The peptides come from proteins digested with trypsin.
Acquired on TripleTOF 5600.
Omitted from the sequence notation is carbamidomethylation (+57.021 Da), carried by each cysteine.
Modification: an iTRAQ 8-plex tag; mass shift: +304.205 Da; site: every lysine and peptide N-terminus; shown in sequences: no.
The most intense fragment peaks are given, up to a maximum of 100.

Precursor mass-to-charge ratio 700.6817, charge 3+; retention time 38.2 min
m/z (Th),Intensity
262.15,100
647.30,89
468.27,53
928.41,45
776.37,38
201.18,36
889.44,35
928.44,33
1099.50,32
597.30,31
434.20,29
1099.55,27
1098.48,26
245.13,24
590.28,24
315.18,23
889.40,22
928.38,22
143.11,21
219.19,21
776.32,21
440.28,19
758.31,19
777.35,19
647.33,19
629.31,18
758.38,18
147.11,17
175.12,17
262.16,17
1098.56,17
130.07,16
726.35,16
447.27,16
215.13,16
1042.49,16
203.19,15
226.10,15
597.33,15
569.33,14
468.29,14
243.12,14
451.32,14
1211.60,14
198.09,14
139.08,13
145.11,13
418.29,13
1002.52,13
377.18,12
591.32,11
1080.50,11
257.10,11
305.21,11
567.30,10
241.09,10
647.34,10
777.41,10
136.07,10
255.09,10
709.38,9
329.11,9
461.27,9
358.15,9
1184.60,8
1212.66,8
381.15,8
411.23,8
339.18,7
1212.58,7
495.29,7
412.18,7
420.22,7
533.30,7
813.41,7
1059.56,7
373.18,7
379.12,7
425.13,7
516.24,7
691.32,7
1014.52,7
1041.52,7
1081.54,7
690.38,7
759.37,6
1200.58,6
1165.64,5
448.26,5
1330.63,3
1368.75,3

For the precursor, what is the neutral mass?
It comes to 2099.023 Da, via (m/z − 1.00728) × 3.

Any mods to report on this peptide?
Negative.

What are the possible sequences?
1) YEESDLGLLEGGVGDSR	firm, 99%

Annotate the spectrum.
y1 (175.12), y2 (262.15), y3 (377.18), y4 (434.20), y6 (590.28), y7 (647.30), y9 (889.44), y10 (1002.52), y11 (1059.56), b1 (468.27), b3 (726.35), b4 (813.41), b5 (928.41), b6 (1041.52), b8 (1211.60), y2-NH3 (245.13), y5-NH3 (516.24), b7-H2O (1080.50), a1 (440.28), a2 (569.33), immonium Y (136.07), tag ion (305.21)